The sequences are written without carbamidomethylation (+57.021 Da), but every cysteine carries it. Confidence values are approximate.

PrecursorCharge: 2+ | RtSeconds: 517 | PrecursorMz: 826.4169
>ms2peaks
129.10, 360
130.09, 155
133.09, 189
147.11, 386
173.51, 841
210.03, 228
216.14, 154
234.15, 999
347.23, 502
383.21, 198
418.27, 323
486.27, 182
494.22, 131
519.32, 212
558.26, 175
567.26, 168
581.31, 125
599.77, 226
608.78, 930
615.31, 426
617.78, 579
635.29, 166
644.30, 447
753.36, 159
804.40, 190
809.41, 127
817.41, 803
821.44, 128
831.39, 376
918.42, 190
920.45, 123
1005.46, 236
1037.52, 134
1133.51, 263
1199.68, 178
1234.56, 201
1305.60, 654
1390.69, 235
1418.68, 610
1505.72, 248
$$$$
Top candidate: RETVESESSQTALSK 0.99
Share of listed intensity explained: 80%
Cleavages seen: 10 of 14
Protein match: Elongation factor 2 (EFT1, P32324)
Position in protein: 564-578
Measured neutral mass: 1650.819 Da
Residues the ladder does not order: R1-V4, S6-E7
Ions assigned: 129.10 is y1-H2O, 130.09 is y1-NH3, 147.11 is y1, 216.14 is y2-H2O, 234.15 is y2, 347.23 is y3, 418.27 is y4, 486.27 is b4, 494.22 is b9-H2O^2, 519.32 is y5, 558.26 is b10-H2O^2, 567.26 is b10^2, 608.78 is b11-H2O^2, 615.31 is b5, 617.78 is b11^2, 644.30 is b12-H2O^2, 753.36 is b14^2, 817.41 is precursor-H2O^2, 821.44 is y8, 831.39 is b7, 918.42 is b8, 1005.46 is b9, 1037.52 is y10, 1133.51 is b10, 1234.56 is b11, 1305.60 is b12, 1390.69 is a13, 1418.68 is b13, 1505.72 is b14

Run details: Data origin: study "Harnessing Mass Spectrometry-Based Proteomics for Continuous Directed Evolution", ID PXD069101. The material is from Saccharomyces cerevisiae. Recorded for this sample: method: nano C18 LC, Orbitrap Fusion DDA, label-free. Cleavage enzyme: trypsin. The fragments were produced by HCD.